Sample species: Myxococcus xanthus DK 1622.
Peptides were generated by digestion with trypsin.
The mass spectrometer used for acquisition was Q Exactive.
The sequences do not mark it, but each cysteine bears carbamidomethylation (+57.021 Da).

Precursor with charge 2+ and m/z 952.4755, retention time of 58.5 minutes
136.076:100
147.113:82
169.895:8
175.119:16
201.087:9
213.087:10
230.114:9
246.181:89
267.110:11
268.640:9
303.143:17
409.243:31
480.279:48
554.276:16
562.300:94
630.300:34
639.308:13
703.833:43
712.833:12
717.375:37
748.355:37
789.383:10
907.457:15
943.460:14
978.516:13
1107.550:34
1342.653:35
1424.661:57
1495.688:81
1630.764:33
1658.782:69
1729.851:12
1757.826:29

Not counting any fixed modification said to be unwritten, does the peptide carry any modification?
Negative.

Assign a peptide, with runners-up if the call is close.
{"YRLEPFTAESTEAYVK": "99%"}

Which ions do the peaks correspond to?
136.076 = Imm-Y; 562.300 = b4; 246.181 = y2; 147.113 = y1; 1495.688 = b13; 1658.782 = b14; 1424.661 = b12; 480.279 = y4; 703.833 = b12-H2O^2; 748.355 = b13^2; 1342.653 = y12; 1107.550 = b9; 1630.764 = a14; 409.243 = y3; 1757.826 = b15; 303.143 = b2-NH3; 554.276 = b9^2; 907.457 = b7; 943.460 = parent-H2O^2; 639.308 = b11-H2O^2; 978.516 = b8; 712.833 = b12^2; 789.383 = b6-NH3; 201.087 = int. AE